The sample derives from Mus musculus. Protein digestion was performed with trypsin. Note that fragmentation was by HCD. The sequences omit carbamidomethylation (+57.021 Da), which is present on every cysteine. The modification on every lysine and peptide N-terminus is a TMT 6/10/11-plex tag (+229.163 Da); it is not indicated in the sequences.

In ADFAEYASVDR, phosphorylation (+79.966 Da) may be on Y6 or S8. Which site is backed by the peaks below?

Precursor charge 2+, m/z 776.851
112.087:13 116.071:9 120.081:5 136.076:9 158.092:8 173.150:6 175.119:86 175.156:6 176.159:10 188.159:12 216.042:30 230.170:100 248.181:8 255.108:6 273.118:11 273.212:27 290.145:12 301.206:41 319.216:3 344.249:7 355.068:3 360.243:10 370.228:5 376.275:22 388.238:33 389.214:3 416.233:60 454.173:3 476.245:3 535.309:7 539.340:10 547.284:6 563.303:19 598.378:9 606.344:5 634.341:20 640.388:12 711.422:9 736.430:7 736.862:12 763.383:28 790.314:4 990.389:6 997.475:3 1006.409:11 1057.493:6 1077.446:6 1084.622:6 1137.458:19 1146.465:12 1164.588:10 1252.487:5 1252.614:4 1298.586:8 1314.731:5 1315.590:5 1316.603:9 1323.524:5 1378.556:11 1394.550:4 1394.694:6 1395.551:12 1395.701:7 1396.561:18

The observation of y5 at 547.284, b6 at 1006.409 and b7 at 1077.446 is consistent with Y6 and inconsistent with S8. The modified residue is Y6: ADFAEY[Phospho]ASVDR.

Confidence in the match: confident
Interpreted peaks: y1 = 175.119; y2 = 290.145; y3 = 389.214; y4 = 476.245; y5 = 547.284; y6 = 790.314; y8 = 990.389; y9 = 1137.458; y10 = 1252.487; b1 = 301.206; b2 = 416.233; b3 = 563.303; b4 = 634.341; b5 = 763.383; b6 = 1006.409; b7 = 1077.446; y1-NH3 = 158.092; y2-NH3 = 273.118; b8-H2O = 1146.465; a1 = 273.212; a2 = 388.238; a3 = 535.309; a4 = 606.344; immonium R-NH3 = 112.087; immonium F = 120.081; immonium Y = 136.076; immonium Y(ph) = 216.042; whole tag = 230.170